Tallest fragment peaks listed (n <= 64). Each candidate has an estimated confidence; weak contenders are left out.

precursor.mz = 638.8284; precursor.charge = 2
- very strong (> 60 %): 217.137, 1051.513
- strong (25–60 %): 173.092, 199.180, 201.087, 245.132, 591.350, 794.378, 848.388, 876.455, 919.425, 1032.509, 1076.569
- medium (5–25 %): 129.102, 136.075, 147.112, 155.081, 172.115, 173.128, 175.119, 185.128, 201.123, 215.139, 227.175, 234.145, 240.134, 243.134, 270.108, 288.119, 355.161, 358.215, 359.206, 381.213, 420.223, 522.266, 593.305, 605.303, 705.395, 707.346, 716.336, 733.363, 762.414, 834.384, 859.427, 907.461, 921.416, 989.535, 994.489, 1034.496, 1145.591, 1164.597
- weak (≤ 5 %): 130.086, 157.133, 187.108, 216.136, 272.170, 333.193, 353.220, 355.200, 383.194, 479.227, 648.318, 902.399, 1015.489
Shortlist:
#1 AESLNGNPLFSK, probability 0.99
Elemental formula: C56H89N15O19; Calculated monoisotopic mass: 1275.6459 Da; Precursor error: -2.9 ppm; Explained intensity: 30%; Bonds covered: 9 of 11; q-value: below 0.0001; Protein's organism: Homo sapiens; Observed mass: 1275.642 Da; Order not fixed by the main ion series: A1-E2, P8-L9
Marked peaks: 147.112 -> y1, 234.145 -> y2, 381.213 -> y3, 591.350 -> y5, 705.395 -> y6, 762.414 -> y7, 876.455 -> y8, 989.535 -> y9, 1076.569 -> y10, 201.087 -> b2, 288.119 -> b3, 129.102 -> y1-H2O, 130.086 -> y1-NH3, 216.136 -> y2-H2O, 859.427 -> y8-NH3, 270.108 -> b3-H2O, 383.194 -> b4-H2O, 173.092 -> a2, 358.215 -> internal PLF

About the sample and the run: The sample material stems from Homo sapiens. Recorded for this sample: material: retinal pigment epithelium, organelle-enriched fraction; clinical group: early AMD (Minnesota Grading System stage 2). The protease here was trypsin. Instrument of acquisition: Orbitrap Fusion Lumos.